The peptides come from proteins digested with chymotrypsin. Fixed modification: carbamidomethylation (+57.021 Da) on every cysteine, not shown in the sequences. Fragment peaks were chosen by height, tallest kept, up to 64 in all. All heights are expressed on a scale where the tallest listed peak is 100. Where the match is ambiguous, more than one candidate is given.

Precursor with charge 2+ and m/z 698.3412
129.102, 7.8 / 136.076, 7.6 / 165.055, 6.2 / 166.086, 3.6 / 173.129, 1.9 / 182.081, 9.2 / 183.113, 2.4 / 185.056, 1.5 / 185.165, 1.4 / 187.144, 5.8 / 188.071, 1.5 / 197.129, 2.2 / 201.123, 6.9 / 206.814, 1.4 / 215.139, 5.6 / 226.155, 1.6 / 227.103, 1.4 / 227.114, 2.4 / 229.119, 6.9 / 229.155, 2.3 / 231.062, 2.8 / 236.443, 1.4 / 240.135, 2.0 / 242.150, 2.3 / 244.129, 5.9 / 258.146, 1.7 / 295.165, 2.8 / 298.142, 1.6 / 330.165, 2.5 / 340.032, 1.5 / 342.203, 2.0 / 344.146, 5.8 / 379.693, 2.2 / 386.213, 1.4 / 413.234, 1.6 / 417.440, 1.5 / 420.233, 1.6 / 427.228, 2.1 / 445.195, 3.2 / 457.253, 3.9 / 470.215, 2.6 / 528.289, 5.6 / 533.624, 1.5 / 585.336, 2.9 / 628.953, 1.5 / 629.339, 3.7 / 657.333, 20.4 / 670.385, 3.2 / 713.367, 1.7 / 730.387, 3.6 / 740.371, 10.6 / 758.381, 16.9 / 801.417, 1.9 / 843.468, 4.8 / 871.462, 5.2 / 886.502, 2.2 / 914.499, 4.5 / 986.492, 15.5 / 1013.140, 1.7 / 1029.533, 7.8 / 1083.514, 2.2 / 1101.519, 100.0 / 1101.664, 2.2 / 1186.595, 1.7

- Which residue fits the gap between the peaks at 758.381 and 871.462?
  The spacing of 113.081 matches leucine or isoleucine (L/I), whose residue mass is 113.084.

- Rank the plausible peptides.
  1. SRVNAETLDDIY 0.99

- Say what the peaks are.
  136.076 Imm-Y, 182.081 y1, 187.144 TL-CO internal, 197.129 TL-H2O internal, 201.123 LD-CO internal, 215.139 TL internal, 227.114 b2-NH3, 229.119 LD internal, 231.062 DD internal, 295.165 y2, 330.165 TLD internal, 344.146 LDD internal, 379.693 b7++, 427.228 b8-H2O++, 445.195 TLDD internal, 457.253 b4, 528.289 b5, 629.339 a6, 657.333 b6, 730.387 a7, 740.371 b7-H2O, 758.381 b7, 843.468 a8, 871.462 b8, 986.492 b9, 1083.514 b10-H2O, 1101.519 b10